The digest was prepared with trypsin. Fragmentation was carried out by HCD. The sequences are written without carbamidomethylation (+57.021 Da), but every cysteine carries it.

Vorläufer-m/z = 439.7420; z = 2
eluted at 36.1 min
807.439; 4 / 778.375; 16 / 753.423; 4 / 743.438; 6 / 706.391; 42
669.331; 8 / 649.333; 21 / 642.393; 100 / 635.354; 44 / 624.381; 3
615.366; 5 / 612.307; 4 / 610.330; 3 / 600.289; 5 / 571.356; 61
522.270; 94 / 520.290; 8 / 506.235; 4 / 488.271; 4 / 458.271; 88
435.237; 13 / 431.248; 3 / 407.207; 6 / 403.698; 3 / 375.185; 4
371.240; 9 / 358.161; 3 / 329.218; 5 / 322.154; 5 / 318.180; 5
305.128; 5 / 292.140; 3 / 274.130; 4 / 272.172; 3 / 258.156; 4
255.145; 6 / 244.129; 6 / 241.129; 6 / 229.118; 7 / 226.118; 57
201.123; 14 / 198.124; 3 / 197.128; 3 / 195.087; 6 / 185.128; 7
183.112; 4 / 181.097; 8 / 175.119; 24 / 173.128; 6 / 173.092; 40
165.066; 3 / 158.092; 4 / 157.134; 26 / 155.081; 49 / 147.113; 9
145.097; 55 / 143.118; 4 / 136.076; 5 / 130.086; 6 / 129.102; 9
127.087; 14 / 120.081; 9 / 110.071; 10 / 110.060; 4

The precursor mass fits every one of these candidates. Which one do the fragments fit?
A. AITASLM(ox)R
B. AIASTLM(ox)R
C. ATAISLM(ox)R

The peptide is ATAISLM(ox)R (C).

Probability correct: 99%
Explained peaks:
145.097 a2
155.081 b2-H2O
157.134 internal-AI-CO
158.092 y1-NH3
173.092 b2
173.128 internal-IS-CO
175.119 y1
183.112 internal-IS-H2O
185.128 internal-AI
201.123 internal-IS
226.118 b3-H2O
244.129 b3
258.156 y2-CH4SO
305.128 y2-NH3
318.180 y5 2+
322.154 y2
371.240 y3-CH4SO
435.237 y3
458.271 y4-CH4SO
522.270 y4
571.356 y5-CH4SO
635.354 y5
642.393 y6-CH4SO
706.391 y6
743.438 y7-CH4SO
807.439 y7